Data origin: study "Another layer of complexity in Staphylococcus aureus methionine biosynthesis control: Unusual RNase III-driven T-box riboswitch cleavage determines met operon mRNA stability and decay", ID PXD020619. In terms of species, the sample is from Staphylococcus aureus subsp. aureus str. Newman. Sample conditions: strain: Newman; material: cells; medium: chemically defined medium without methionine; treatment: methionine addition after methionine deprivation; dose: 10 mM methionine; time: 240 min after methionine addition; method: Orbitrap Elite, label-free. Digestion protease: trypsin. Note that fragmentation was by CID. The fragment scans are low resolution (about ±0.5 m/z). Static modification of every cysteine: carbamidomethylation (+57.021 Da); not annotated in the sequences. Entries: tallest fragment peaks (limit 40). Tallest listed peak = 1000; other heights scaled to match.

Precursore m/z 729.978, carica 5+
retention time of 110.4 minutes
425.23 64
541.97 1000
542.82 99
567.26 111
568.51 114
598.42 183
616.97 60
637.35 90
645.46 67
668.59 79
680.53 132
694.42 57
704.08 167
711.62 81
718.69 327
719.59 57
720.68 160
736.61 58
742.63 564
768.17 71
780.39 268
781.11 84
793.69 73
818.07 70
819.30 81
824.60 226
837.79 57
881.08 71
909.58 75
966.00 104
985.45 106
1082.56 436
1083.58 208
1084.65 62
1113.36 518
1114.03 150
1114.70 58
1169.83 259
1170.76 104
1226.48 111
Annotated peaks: [(425.23, "y3"), (541.97, "y10++"), (568.51, "b11++"), (598.42, "y11++"), (637.35, "y5"), (668.59, "b13++"), (680.53, "b19+++"), (704.08, "b14++"), (711.62, "y13++"), (718.69, "b20+++"), (742.63, "b21+++"), (768.17, "b15++"), (780.39, "b22+++"), (837.79, "y23+++"), (881.08, "b17++"), (966.00, "y27+++"), (985.45, "y9"), (1082.56, "y10"), (1083.58, "y10 iso1"), (1113.36, "b21++"), (1169.83, "b22++"), (1226.48, "b23++")]
Candidate: HGEKVTVDVGIAEAKPEDYDALLIPGGFSPDHLR
ID confidence: 90%
Explained intensity: 75%
Cleavages seen: 15 of 33
Protein match: Uncharacterized protein SAV1875 (SAV1875, P0A0K0)
Location: 47-80
Species: Staphylococcus aureus